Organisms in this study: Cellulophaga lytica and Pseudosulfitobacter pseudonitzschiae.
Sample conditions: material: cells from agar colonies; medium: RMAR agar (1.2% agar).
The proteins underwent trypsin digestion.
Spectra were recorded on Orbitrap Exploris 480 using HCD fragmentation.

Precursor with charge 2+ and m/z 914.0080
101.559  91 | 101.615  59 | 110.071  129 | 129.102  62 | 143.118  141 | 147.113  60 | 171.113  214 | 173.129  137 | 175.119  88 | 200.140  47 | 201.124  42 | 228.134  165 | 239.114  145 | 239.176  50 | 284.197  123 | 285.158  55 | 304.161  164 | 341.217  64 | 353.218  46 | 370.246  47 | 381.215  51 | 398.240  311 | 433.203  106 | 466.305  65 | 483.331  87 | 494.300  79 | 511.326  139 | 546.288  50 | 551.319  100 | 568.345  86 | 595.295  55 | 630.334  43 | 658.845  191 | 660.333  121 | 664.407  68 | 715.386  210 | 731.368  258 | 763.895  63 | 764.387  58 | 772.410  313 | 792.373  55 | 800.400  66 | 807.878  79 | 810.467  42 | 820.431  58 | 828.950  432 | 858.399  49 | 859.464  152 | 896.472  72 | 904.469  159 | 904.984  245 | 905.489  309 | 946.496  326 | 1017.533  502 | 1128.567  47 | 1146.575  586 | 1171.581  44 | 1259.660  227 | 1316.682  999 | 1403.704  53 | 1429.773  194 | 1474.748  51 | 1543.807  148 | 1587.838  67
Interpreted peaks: a2 = 143.12, b2 = 171.11, y1 = 175.12, KA internal = 200.14, LN internal = 228.13, b3 = 284.20, NLG internal = 285.16, y2 = 304.16, LNL internal = 341.22, a4 = 370.25, b4-NH3 = 381.22, b4 = 398.24, y3 = 433.20, a5 = 483.33, b5-NH3 = 494.30, b5 = 511.33, y4 = 546.29, b6-NH3 = 551.32, b6 = 568.35, y11(2+) = 630.33, y12(2+) = 658.85, y5 = 660.33, b7-NH3 = 664.41, y13(2+) = 715.39, y6 = 731.37, y14-NH3(2+) = 763.90, y14(2+) = 772.41, b8 = 810.47, y15-NH3(2+) = 820.43, y15(2+) = 828.95, y7 = 859.46, precursor-NH3(2+) = 905.49, y8 = 946.50, y9 = 1017.53, y10-H2O = 1128.57, y10 = 1146.58, y11 = 1259.66, y12 = 1316.68, y13 = 1429.77, y14 = 1543.81
First choice: AVLNLGLEASKANIEER
Chance of being right: 0.99
PTMs: none
Formula: C78H135N23O27
Precursor error: +6.4 ppm
Matched intensity: 79%
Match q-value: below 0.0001
Protein: TonB-dependent receptor plug (Celly_2429, F0RHI0)
Observed mass: 1826.001 Da
Residues whose order the peaks leave open: A1-V2